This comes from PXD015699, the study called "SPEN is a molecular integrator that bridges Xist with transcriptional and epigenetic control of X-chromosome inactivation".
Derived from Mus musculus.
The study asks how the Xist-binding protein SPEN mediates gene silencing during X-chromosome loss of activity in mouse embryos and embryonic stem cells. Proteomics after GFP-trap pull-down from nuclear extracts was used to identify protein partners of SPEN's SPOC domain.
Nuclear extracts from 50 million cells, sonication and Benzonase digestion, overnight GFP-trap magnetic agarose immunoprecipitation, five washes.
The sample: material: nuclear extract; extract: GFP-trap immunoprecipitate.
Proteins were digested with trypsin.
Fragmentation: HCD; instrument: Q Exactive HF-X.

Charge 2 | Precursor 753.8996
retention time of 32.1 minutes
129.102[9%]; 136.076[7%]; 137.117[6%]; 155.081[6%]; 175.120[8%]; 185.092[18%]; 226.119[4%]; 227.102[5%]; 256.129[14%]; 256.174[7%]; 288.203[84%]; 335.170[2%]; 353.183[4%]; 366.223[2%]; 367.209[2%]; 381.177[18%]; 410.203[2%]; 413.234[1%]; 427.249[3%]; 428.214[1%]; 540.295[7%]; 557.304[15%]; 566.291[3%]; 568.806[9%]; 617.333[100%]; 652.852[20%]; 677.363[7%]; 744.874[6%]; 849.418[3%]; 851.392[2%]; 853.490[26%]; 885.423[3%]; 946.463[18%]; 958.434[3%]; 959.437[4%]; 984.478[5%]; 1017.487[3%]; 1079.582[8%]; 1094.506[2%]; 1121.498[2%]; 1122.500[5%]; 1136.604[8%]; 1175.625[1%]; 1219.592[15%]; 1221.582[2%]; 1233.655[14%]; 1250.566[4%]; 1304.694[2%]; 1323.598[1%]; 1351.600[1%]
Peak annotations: {"175.120": "y1 +R", "288.203": "y2 +L", "557.304": "y5 +PGD", "853.490": "y8 +PAK", "427.249": "y8++", "1079.582": "y10 +PE", "540.295": "y10++", "1136.604": "y11 +G", "568.806": "y11++", "1233.655": "y12 +P", "617.333": "y12++", "1304.694": "y13 +A", "652.852": "y13++", "428.214": "b5", "1219.592": "b13", "185.092": "b2-H2O", "256.129": "b3-H2O", "353.183": "b4-H2O", "410.203": "b5-H2O", "155.081": "int PG", "226.119": "int APG", "227.102": "int PE", "381.177": "int PGPE", "566.291": "int PAKPGD"}
Match: TTAPGPEPAKPGDLR
Estimated probability: 99%
Elemental formula: C65H107N19O22
Source protein: Zinc finger CCCH domain-containing protein 18 (Zc3h18, Q0P678)
Protein positions: 648-662
Precursor neutral mass: 1505.785 Da
Order not fixed by the main ion series: P6-E7, P8-K10, P11-D13